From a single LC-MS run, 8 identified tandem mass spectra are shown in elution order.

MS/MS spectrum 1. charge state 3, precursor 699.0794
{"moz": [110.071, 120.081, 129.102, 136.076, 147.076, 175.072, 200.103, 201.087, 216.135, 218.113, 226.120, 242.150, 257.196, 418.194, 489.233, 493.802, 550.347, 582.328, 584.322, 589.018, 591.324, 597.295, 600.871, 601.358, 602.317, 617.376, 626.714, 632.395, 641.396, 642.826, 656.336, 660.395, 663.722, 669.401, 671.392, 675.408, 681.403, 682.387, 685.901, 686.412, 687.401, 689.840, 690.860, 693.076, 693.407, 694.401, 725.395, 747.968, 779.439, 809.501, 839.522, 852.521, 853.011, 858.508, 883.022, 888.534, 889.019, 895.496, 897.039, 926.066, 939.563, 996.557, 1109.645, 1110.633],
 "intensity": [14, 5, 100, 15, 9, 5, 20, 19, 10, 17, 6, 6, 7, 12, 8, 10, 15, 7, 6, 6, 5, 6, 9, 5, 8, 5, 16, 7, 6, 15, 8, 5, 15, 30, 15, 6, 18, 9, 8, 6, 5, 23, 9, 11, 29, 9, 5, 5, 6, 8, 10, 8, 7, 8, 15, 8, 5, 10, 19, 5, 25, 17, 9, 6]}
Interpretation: SSKDAIKKKLTGIKHELQA
ID confidence: 99%
Chemical formula: C92H163N27O28
Monoisotopic mass: 2094.2161 Da
Intensity explained: 46%
Bond coverage: 13 of 18
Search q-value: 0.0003
Measured neutral mass: 2094.216 Da
Fragment matches: imm(H) = 110.071; a2 = 147.076; b2 = 175.072; y2-18 = 200.103; y2-17 = 201.087; SK internal = 216.135; y2 = 218.113; LQ internal = 242.150; KK internal = 257.196; b4 = 418.194; b5 = 489.233; b9^2+ = 493.802; b10^2+ = 550.347; y5 = 597.295; b11^2+ = 600.871; b6 = 602.317; prec-18^3+ = 693.076; prec-17^3+ = 693.407; y6 = 725.395; b15-18^2+ = 809.501; y15^2+ = 839.522; b8 = 858.508; b16^2+ = 883.022; y16-17^2+ = 888.534; y8 = 895.496; y16^2+ = 897.039; b17^2+ = 939.563; y9 = 996.557; y10 = 1109.645

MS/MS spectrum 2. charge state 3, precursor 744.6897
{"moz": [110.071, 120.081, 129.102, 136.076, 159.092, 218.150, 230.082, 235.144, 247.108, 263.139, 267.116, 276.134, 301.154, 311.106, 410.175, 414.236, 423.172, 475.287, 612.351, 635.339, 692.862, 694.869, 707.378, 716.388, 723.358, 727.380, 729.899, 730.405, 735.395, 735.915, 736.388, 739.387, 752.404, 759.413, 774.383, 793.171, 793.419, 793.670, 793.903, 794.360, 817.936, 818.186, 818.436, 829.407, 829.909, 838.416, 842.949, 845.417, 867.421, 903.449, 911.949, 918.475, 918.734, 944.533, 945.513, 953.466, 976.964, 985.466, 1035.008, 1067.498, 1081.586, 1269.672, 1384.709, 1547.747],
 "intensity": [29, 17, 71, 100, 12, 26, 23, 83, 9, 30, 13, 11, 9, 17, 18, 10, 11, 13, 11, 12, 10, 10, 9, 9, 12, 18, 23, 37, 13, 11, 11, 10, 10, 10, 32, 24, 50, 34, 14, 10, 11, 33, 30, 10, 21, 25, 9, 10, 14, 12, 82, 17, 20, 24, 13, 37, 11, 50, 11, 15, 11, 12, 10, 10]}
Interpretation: VYM[Oxidation]FQYDSTHGKFHGTVKA
ID confidence: 99%
Chemical formula: C102H146N26O29S
Monoisotopic mass: 2231.0470 Da
Intensity explained: 53%
Bond coverage: 12 of 18
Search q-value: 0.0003
Measured neutral mass: 2231.047 Da
Fragment matches: imm(H) = 110.071; imm(F) = 120.081; imm(Y) = 136.076; y2 = 218.150; a2 = 235.144; b2 = 263.139; FQ internal = 276.134; YM[Oxidation] internal = 311.106; b3 = 410.175; M[Oxidation]FQ internal = 423.172; y5 = 475.287; y6 = 612.351; y12^2+ = 635.339; prec-64^3+ = 723.358; y7 = 759.413; y14^2+ = 774.383; y15-18^2+ = 829.407; y15-17^2+ = 829.909; y15^2+ = 838.416; y16^2+ = 911.949; y9 = 944.533; y17-64^2+ = 953.466; y17-17^2+ = 976.964; y17^2+ = 985.466; y10 = 1081.586; y12 = 1269.672; y13 = 1384.709; y14 = 1547.747

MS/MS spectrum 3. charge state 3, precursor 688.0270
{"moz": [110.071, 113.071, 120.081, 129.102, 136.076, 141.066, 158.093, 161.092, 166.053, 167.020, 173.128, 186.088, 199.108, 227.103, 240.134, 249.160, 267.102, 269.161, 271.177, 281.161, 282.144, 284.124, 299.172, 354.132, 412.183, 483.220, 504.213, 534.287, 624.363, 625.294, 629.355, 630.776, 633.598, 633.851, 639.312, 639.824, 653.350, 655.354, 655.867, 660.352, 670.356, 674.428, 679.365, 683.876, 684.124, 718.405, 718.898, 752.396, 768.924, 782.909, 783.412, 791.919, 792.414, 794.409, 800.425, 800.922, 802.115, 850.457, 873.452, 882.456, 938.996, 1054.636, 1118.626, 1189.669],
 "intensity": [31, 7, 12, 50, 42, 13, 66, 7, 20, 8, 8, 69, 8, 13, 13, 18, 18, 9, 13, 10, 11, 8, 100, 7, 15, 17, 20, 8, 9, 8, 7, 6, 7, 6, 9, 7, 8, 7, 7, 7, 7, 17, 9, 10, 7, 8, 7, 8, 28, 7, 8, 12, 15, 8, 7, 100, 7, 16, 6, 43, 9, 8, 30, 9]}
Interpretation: NALYPEGQAPVKKIQASTM[Oxidation]
ID confidence: 99%
Chemical formula: C90H148N24O29S
Monoisotopic mass: 2061.0565 Da
Intensity explained: 65%
Bond coverage: 10 of 18
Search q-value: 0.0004
Measured neutral mass: 2061.059 Da
Fragment matches: imm(Y) = 136.076; a2 = 158.093; y1 = 166.053; b2 = 186.088; PE-28 internal = 199.108; PE internal = 227.103; y2 = 267.102; a3 = 271.177; b3-18 = 281.161; b3-17 = 282.144; PEG internal = 284.124; b3 = 299.172; y3 = 354.132; PEGQ internal = 412.183; PEGQA internal = 483.220; y13-17^2+ = 679.365; y14^2+ = 752.396; y15-64^2+ = 768.924; y15-18^2+ = 791.919; y15-17^2+ = 792.414; y7 = 794.409; y15^2+ = 800.922; y16-64^2+ = 850.457; y16-18^2+ = 873.452; y16^2+ = 882.456; y17^2+ = 938.996; y10 = 1118.626; y11 = 1189.669

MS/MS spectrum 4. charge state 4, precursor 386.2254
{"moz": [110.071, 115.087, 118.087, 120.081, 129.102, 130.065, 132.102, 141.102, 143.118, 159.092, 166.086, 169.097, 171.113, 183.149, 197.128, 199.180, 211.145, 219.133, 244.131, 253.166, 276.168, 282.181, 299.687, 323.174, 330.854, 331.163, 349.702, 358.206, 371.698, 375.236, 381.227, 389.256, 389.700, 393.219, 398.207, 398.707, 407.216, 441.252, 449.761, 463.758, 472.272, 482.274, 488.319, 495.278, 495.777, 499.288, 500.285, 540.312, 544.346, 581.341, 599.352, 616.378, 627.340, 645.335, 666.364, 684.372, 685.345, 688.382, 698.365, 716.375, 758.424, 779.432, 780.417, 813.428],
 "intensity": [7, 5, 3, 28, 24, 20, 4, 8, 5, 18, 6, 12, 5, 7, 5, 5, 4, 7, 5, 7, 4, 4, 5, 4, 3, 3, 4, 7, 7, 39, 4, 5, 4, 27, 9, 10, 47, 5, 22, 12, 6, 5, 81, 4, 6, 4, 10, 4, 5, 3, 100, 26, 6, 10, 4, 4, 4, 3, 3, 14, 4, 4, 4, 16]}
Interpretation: KDKWSPALQIRTV
ID confidence: 99%
Chemical formula: C70H116N20O19
Monoisotopic mass: 1540.8726 Da
Intensity explained: 58%
Bond coverage: 9 of 12
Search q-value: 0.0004
Measured neutral mass: 1540.872 Da
Fragment matches: y1 = 118.087; PA-28 internal = 141.102; imm(W) = 159.092; PA internal = 169.097; y2 = 219.133; b2 = 244.131; PAL internal = 282.181; y5-18^2+ = 299.687; b5^2+ = 323.174; y3-17 = 358.206; b6^2+ = 371.698; y3 = 375.236; b7-18^2+ = 398.207; b7-17^2+ = 398.707; b7^2+ = 407.216; b8^2+ = 463.758; y4 = 488.319; y5-17 = 599.352; y5 = 616.378; b5 = 645.335; b7 = 813.428

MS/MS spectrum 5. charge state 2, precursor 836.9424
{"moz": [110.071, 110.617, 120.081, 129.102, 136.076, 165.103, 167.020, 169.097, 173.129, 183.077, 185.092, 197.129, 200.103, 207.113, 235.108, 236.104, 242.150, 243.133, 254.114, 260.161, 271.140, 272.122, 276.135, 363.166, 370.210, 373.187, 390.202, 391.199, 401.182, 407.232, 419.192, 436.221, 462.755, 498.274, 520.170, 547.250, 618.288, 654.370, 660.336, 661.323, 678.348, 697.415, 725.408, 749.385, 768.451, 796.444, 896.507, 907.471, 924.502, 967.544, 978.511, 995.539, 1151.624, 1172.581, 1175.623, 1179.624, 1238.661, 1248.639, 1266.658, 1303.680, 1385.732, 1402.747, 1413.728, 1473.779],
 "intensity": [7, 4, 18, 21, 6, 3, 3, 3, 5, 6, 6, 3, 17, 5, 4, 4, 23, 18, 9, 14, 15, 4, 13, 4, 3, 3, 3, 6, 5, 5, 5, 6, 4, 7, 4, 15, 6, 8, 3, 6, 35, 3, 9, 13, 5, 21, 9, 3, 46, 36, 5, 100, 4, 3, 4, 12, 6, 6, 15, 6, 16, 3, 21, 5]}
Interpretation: AQAVQRAAQAPSSFQL
ID confidence: 99%
Chemical formula: C72H117N23O23
Monoisotopic mass: 1671.8693 Da
Intensity explained: 86%
Bond coverage: 12 of 15
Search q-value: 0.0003
Measured neutral mass: 1671.870 Da
Fragment matches: imm(F) = 120.081; AP internal = 169.097; b2-17 = 183.077; PS internal = 185.092; b2 = 200.103; SF-28 internal = 207.113; SF internal = 235.108; y2-18 = 242.150; y2-17 = 243.133; b3-17 = 254.114; y2 = 260.161; b3 = 271.140; FQ internal = 276.135; SFQ internal = 363.166; b4 = 370.210; y3-17 = 390.202; y3 = 407.232; PSSF internal = 419.192; b9^2+ = 462.755; PSSFQ internal = 547.250; b6 = 654.370; y6-18 = 660.336; y6-17 = 661.323; y6 = 678.348; a7 = 697.415; b7 = 725.408; y7 = 749.385; a8 = 768.451; b8 = 796.444; a9 = 896.507; b9-17 = 907.471; b9 = 924.502; a10 = 967.544; b10-17 = 978.511; b10 = 995.539; a12 = 1151.624; y11 = 1175.623; b12 = 1179.624; a13 = 1238.661; b13-18 = 1248.639; b13 = 1266.658; y12 = 1303.680; y13-17 = 1385.732; y13 = 1402.747; b14 = 1413.728; y14 = 1473.779

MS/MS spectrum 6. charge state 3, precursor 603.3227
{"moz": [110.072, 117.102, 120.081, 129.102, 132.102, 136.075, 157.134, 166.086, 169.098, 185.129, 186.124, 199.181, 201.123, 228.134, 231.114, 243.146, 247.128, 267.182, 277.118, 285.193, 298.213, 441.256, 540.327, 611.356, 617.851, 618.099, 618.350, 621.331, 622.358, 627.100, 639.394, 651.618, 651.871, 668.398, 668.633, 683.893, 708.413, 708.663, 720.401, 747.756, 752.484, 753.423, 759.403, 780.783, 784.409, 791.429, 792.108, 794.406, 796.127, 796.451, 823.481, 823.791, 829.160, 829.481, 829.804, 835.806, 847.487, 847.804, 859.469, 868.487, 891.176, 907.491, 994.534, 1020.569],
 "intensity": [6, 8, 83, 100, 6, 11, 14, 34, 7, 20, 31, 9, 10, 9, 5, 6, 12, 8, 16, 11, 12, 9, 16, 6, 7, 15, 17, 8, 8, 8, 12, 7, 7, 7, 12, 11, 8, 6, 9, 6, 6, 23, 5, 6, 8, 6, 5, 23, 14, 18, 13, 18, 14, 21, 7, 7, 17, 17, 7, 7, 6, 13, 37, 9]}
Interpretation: VQCIQNKPLYFADRL
ID confidence: 90%
Chemical formula: C82H130N22O22S
Monoisotopic mass: 1806.9451 Da
Intensity explained: 18%
Bond coverage: 5 of 14
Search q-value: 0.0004
Measured neutral mass: 1806.946 Da
Fragment matches: imm(F) = 120.081; y1 = 132.102; imm(Y) = 136.075; b2 = 228.134; y5 = 621.331; y6 = 784.409; y8 = 994.534
Probable co-eluting peptide: LALIYNEALKG, 2+, precursor 602.85. Ions: b2 = 185.129; b3 = 298.213; y7 = 794.406; y8 = 907.491; y9 = 1020.569

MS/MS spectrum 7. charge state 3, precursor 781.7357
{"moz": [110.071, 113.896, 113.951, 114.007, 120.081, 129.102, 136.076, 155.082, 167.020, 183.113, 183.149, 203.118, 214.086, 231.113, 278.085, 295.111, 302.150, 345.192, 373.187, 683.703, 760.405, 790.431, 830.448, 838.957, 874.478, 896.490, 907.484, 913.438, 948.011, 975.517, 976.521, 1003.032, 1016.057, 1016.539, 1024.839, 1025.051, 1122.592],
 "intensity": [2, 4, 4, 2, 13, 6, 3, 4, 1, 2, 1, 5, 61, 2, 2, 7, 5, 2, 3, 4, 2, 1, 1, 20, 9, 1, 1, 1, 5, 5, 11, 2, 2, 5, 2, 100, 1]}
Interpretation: FM[Oxidation]PGFAPLTSRGSQQYRALTV
ID confidence: 90%
Chemical formula: C105H163N29O30S
Monoisotopic mass: 2342.1841 Da
Intensity explained: 65%
Bond coverage: 7 of 20
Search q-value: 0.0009
Measured neutral mass: 2342.185 Da
Fragment matches: imm(F) = 120.081; imm(Y) = 136.076; PG internal = 155.082; b2-64 = 231.113; b2 = 295.111; PGF internal = 302.150; PGFA internal = 373.187; y19^3+ = 683.703; prec-64^3+ = 760.405; y14^2+ = 790.431; y15-17^2+ = 830.448; y15^2+ = 838.957; y16^2+ = 874.478; y17^2+ = 948.011; y18^2+ = 976.521; y19-17^2+ = 1016.539; y19^2+ = 1025.051; y10 = 1122.592

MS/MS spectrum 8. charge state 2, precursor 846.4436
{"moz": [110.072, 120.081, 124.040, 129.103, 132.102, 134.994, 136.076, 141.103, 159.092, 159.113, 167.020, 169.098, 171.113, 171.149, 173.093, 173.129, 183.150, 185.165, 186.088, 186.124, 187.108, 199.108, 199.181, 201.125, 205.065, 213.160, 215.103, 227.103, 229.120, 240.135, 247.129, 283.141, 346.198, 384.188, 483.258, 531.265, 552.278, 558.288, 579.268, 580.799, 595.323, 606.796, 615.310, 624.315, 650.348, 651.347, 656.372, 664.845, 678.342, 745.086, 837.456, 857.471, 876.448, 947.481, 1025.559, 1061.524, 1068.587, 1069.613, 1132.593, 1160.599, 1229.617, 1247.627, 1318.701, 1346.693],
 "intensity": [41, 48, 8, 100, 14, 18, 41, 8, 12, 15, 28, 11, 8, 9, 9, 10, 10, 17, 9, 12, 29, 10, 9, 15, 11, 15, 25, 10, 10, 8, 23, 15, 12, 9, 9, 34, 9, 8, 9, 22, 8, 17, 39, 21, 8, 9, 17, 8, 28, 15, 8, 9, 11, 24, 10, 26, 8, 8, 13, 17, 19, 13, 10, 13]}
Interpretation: GM[Oxidation]AFRVPTANVSVVDL
ID confidence: 99%
Chemical formula: C74H122N20O23S
Monoisotopic mass: 1690.8712 Da
Intensity explained: 42%
Bond coverage: 11 of 15
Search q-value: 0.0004
Measured neutral mass: 1690.873 Da
Fragment matches: imm(F) = 120.081; y1 = 132.102; b2 = 205.065; y2-18 = 229.120; y2 = 247.129; y3 = 346.198; PTAN internal = 384.188; PTANV internal = 483.258; b10^2+ = 531.265; b5 = 579.268; b11^2+ = 580.799; b12-18^2+ = 615.310; b12^2+ = 624.315; a6 = 650.348; b13-18^2+ = 664.845; b6 = 678.342; b8 = 876.448; b9 = 947.481; b10 = 1061.524; a11 = 1132.593; b11 = 1160.599; b12-18 = 1229.617; b12 = 1247.627; a13 = 1318.701; b13 = 1346.693

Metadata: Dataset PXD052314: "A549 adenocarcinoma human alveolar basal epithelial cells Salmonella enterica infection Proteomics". Organisms in this study: Escherichia coli and Homo sapiens. The sample: strain: A549; material: cells. Data were acquired on peptides that had not been treated with a protease. Fragmentation was carried out by HCD, with Orbitrap Exploris 480 as the instrument.